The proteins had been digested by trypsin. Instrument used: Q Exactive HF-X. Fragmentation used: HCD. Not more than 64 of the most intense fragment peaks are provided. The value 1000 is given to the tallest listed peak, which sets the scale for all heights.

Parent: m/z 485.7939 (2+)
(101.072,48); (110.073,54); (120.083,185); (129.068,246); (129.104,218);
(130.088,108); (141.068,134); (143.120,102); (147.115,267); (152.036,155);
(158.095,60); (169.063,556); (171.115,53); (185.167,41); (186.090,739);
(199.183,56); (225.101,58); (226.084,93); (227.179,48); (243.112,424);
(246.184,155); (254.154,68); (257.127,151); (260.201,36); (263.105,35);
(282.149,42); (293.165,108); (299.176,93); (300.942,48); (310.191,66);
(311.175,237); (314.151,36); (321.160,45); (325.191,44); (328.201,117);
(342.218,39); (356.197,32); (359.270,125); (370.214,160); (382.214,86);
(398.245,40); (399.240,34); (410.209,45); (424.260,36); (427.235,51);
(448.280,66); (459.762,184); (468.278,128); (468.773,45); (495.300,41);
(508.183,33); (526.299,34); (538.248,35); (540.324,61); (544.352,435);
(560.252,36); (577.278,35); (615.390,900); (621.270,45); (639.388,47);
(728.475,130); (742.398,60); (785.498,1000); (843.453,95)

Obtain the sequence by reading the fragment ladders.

The 2+ precursor at m/z 485.7939 corresponds to a neutral mass of 969.573 Da.

y series, C-terminal residue first, counted from water plus a proton (19.018):
y1 147.115: +128.097 = K
y2 246.184: +99.069 = V
y3 359.270: +113.086 = L/I
y5 544.352: +185.082 = a gap that fits A + N, or G + Q (order open)
y6 615.390: +71.038 = A
y7 728.475: +113.085 = L/I
y8 785.498: +57.023 = G
From the last y ion to the whole peptide (MH+): 185.08 = a gap that fits A + N, or G + Q (order open)

b-ion series, N-terminus onward, starting at 1.007 (a proton):
b2 186.090: +185.083 = a gap that fits A + N, or G + Q (order open)
b3 243.112: +57.022 = G
b4 356.197: +113.085 = L/I
b5 427.235: +71.038 = A

That gives (185.083 Da)GLA(185.082 Da)LVK; these steps do not settle the rest. L = Leu or Ile.

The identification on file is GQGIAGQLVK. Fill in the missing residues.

185.083: GQ, 185.080 by calculation
185.082: GQ, 185.080 by calculation
Its calculated mass is 969.561 Da, and the precursor gives 969.573.

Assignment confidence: 99%
Fragment assignments: {"immonium Q": 101.072, "int(AG)": 129.068, "y1-H2O": 129.104, "y1-NH3": 130.088, "int(GI-CO)": 143.120, "y1": 147.115, "a2": 158.095, "b2-NH3": 169.063, "int(GI)": 171.115, "b2": 186.090, "b3-H2O": 225.101, "b3-NH3": 226.084, "b3": 243.112, "y2": 246.184, "int(AGQ)": 257.127, "int(QGI)": 299.176, "a4": 328.201, "b4": 356.197, "y3": 359.270, "int(QGIA)": 370.214, "int(GQLV)": 398.245, "a5": 399.240, "b5-NH3": 410.209, "b5": 427.235, "y5": 544.352, "y6": 615.390, "y7": 728.475, "y8": 785.498}